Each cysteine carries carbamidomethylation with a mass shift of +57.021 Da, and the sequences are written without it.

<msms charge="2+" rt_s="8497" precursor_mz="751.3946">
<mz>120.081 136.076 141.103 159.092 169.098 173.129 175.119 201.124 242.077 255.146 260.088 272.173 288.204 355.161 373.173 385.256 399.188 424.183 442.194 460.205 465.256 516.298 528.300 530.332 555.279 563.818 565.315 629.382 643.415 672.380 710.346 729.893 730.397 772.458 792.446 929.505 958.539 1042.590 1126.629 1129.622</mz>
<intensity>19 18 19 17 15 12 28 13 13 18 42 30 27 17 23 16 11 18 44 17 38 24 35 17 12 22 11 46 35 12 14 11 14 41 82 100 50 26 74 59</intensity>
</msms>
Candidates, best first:
#1 (carb)-DTLSIHYLMLPR, probability 99%
Modifications: carbamylation on the N-terminus
Chemical formula: C67H108N18O19S
Monoisotopic mass: 1500.7759 Da
Share of listed intensity explained: 63%
Protein: Isoleucine--tRNA ligase, cytoplasmic (IARS1, P41252)
Location: 797-808
Organism: Homo sapiens
Precursor neutral mass: 1500.775 Da
Residues whose order the peaks leave open: none
Labelled peaks:
929.505 y7
792.446 y6
1129.622 y9
629.382 y5
442.194 b4-H2O
260.088 b2
465.256 y7 2+
272.173 y2
175.119 y1
1042.590 y8
516.298 y4
373.173 b3
255.146 y2-NH3
136.076 Y immonium
355.161 b3-H2O
460.205 b4
385.256 y3
710.346 b6
201.124 internal LS
242.077 b2-H2O
173.129 internal LS-CO
555.279 b5-H2O
672.380 y11 2+
565.315 y9 2+

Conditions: This sample is of Homo sapiens origin. Experimental condition: run type: fraction series; strain: HEK293; material: cells; dose: 250 µg peptide; fraction: 03. Digestion protease: trypsin. Fragmentation | HCD.